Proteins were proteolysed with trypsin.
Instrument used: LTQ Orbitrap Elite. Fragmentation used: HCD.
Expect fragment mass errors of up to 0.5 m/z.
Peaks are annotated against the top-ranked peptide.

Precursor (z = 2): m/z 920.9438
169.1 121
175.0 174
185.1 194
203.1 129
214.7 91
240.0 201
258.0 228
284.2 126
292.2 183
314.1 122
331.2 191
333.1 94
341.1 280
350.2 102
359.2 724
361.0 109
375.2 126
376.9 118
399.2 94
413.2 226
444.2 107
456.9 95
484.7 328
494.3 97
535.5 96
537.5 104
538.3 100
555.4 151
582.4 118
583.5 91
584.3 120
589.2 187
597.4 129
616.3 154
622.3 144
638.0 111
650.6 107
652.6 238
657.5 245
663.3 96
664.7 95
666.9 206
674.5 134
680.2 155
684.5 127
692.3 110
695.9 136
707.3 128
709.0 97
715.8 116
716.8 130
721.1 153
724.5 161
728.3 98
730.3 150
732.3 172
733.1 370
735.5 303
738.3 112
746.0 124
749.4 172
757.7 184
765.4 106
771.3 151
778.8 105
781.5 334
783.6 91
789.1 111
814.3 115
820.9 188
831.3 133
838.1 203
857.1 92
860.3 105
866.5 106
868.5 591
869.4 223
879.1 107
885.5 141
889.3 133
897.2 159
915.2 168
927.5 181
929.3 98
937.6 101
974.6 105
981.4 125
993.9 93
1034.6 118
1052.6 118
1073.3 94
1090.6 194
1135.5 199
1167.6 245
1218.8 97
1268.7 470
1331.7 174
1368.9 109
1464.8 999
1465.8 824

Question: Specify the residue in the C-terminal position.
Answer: D, that is, aspartate.

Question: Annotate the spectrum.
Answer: 175.0 b2, 359.2 b4-18, 375.2 y3, 584.3 y11^2+, 674.5 b7, 684.5 y13^2+, 733.1 y14^2+, 781.5 y7, 783.6 y15^2+, 868.5 y8, 869.4 y8 M+1, 981.4 y9, 1052.6 y10, 1167.6 y11, 1268.7 y12, 1464.8 y14, 1465.8 y14 M+1

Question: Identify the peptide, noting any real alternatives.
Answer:
- SSTTPVTDAISGGEYKID (confident)